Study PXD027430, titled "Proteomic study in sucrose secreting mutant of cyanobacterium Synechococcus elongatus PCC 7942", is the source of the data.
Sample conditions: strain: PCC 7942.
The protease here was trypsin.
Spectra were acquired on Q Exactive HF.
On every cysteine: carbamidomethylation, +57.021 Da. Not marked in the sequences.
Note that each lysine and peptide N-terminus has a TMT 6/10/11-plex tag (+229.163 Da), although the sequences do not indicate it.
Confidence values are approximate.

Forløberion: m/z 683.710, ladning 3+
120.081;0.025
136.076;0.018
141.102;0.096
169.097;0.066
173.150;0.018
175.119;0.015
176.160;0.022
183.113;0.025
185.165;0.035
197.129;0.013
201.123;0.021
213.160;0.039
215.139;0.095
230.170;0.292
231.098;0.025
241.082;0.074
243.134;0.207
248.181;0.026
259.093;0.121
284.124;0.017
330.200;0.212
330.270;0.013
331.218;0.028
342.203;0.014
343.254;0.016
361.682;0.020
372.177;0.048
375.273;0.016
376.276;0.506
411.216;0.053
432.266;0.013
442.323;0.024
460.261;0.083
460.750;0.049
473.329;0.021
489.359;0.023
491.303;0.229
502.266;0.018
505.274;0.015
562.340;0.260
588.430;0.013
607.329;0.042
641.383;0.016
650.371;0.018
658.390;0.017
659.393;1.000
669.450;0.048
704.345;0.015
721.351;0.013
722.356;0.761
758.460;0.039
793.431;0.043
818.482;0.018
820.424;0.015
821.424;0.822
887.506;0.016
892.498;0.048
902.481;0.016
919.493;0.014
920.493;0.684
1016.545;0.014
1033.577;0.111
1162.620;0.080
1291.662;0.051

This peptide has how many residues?
14 residues.

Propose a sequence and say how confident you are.
TEFDVVLEEVPADK
Match confidence: 0.99

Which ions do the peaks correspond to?
120.081 is imm. F, 141.102 is int(PA-28), 169.097 is int(PA), 185.165 is int(VL-28), 197.129 is int(VP), 213.160 is int(VL), 215.139 is int(LE-28), 230.170 is tag ion, 231.098 is int(EE-28), 241.082 is int(EE-18), 243.134 is int(LE), 259.093 is int(EE), 284.124 is int(PAD), 330.200 is y(4)(2+), 331.218 is b(1), 342.203 is int(VLE), 372.177 is int(LEE), 376.276 is y(1), 432.266 is a(2), 460.261 is b(2), 491.303 is y(2), 562.340 is y(3), 607.329 is b(3), 641.383 is y(4)-18, 659.393 is y(4), 704.345 is b(4)-18, 722.356 is b(4), 758.460 is y(5), 793.431 is a(5), 821.424 is b(5), 887.506 is y(6), 892.498 is a(6), 902.481 is b(6)-18, 920.493 is b(6), 1016.545 is y(7), 1033.577 is b(7), 1162.620 is b(8), 1291.662 is b(9)

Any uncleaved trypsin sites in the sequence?
Zero.

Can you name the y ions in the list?
y1, y2, y3, y4, y5, y6 and y7.

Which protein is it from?
Large ribosomal subunit protein bL12 (rplL, Q31QK6), residues 59 to 72.